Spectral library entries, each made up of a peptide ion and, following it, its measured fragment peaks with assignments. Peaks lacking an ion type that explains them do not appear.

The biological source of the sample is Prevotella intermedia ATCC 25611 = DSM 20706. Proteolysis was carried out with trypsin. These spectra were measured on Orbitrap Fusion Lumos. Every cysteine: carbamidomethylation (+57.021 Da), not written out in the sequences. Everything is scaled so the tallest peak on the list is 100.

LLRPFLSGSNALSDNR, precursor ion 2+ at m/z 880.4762
112.09 7 [immonium R-NH3]
158.09 6 [y1-NH3]
175.12 15 [y1]
199.18 11 [a2]
227.18 6 [b2]
272.13 21 [y2-NH3]
289.16 100 [y2]
383.28 38 [b3]
689.34 11 [y13^2]
758.88 20 [y14-NH3^2]
871.47 28 [parent-H2O^2]
871.96 36 [parent-NH3^2]
876.41 8 [y8]
1020.47 11 [y10]
1269.73 8 [b12]
1360.64 8 [y13-NH3]
1377.67 57 [y13]
1471.79 69 [b14]
1585.82 7 [b15]
1586.82 8 [b15 13C]
Certainty: 99%